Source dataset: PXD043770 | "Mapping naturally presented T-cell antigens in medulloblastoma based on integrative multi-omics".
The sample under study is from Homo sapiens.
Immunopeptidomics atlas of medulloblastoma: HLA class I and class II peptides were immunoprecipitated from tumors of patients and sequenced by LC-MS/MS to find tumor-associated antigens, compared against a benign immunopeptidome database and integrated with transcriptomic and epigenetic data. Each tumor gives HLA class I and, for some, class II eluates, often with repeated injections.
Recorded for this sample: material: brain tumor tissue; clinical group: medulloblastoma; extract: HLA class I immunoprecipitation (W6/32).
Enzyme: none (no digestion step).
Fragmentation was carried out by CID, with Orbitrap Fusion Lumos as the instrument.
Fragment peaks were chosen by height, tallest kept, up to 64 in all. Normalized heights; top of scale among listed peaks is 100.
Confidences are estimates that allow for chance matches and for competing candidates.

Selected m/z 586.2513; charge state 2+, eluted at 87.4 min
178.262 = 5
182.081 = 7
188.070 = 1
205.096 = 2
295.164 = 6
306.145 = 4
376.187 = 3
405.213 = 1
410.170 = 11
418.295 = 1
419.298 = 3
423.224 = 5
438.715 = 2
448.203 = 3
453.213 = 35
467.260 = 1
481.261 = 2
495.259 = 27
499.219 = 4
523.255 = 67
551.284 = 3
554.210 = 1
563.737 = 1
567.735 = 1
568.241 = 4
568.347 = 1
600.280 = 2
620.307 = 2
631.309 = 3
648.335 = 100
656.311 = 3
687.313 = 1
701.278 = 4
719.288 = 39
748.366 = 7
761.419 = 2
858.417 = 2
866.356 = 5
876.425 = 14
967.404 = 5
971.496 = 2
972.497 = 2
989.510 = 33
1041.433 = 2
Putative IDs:
#1 EEPESFFTW (99%)
Modified residues: none | Backbone bonds with an ion: 5 of 8 | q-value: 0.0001 | Residues the ladder does not order: E1-E4
Explained peaks:
205.096,y1
306.145,y2
453.213,y3
554.210,b5-H2O
600.280,y4
687.313,y5
701.278,b6-H2O
719.288,b6
866.356,b7
967.404,b8
Probably mixed in: FFDLPQQLY (2+), giving y1 182.081, y2 295.164, b3 410.170, y3 423.224, b4 523.255, y4 551.284, b5 620.307, y5 648.335, b6 748.366, y6 761.419, b7 876.425, b8 989.510